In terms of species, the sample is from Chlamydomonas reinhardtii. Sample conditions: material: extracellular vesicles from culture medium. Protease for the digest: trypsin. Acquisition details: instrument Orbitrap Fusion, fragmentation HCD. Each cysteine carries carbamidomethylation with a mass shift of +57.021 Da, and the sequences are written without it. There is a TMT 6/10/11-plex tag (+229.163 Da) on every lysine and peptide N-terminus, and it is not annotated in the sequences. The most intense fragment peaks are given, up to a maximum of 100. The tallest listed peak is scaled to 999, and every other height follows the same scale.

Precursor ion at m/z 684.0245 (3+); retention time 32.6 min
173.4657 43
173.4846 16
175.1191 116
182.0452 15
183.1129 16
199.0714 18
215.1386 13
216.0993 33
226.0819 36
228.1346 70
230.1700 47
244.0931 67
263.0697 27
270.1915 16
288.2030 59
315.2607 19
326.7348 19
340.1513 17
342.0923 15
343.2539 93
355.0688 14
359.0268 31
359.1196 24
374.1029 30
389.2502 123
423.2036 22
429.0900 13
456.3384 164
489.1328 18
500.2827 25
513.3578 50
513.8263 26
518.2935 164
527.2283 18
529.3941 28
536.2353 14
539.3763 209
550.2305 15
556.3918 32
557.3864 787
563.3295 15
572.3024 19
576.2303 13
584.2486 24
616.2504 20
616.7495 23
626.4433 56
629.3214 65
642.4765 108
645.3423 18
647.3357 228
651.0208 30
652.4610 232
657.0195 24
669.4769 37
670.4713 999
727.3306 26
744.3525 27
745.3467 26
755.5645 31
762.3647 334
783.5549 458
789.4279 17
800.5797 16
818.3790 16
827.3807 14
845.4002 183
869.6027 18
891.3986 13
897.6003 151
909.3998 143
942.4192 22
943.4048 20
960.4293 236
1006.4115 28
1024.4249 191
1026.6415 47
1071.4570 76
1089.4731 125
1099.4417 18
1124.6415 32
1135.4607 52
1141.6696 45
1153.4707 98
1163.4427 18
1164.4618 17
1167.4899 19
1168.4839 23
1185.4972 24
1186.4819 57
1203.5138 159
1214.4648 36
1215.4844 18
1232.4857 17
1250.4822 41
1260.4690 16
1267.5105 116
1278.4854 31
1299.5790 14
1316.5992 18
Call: LLTILNEDM[+15.9949]DEETLR
Probability: 99%
PTMs: oxidation on M9; Calculated mass: 2049.0503 Da; Matched intensity: 83%; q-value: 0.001; Precursor neutral mass: 2049.052 Da
Fragment matches:
175.12	y1
215.14	internal LT
216.10	internal NE-CO
226.08	internal NE-H2O
228.13	internal LN
230.17	intact tag
244.09	internal NE
263.07	internal DM[+15.9949]
270.19	y2-H2O
288.20	y2
315.26	a1
343.25	b1
359.12	internal NED
389.25	y3
456.34	b2
500.28	y4-H2O
518.29	y4
529.39	a3
539.38	b3-H2O
557.39	b3
629.32	y5-H2O
642.48	a4
647.34	y5
652.46	b4-H2O
670.47	b4
744.35	y6-H2O
755.56	a5
762.36	y6
783.55	b5
845.40	y14-H2O++
869.60	a6
897.60	b6
909.40	y7
960.43	y8-CH4SO
1006.41	y8-H2O
1024.42	y8
1026.64	b7
1089.47	y9-CH4SO
1124.64	b8-NH3
1135.46	y9-H2O
1141.67	b8
1153.47	y9
1203.51	y10-CH4SO
1250.48	y10-NH3
1267.51	y10
1316.60	y11-CH4SO